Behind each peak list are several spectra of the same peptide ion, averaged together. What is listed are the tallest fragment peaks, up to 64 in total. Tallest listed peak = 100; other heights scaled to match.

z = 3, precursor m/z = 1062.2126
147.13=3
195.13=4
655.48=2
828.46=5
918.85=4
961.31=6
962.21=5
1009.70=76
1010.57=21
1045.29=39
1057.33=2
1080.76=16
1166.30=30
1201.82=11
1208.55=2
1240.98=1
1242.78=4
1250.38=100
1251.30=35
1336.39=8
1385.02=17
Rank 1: ETDAPGDPANGAAPPLAAAVTAATGDVEIIRPR, 90%
PTMs: none; Chemical formula: C136H222N40O48; Intensity explained: 77%; Backbone bonds with an ion: 8 of 32; Residues the ladder does not order: E1-A4, G6-D7, P8-A9, N10-G11, P15-R33
Ions assigned: {"y19++": 961.31, "y20++": 1009.70, "y21++": 1045.29, "y22++": 1080.76, "y24++": 1166.30, "y26++": 1250.38, "y28++": 1336.39, "y29++": 1385.02, "y25++ or b27++": 1201.82}

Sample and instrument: The sample derives from Zea mays. Fragmentation was done with HCD. Expect fragment mass errors of up to 0.5 m/z.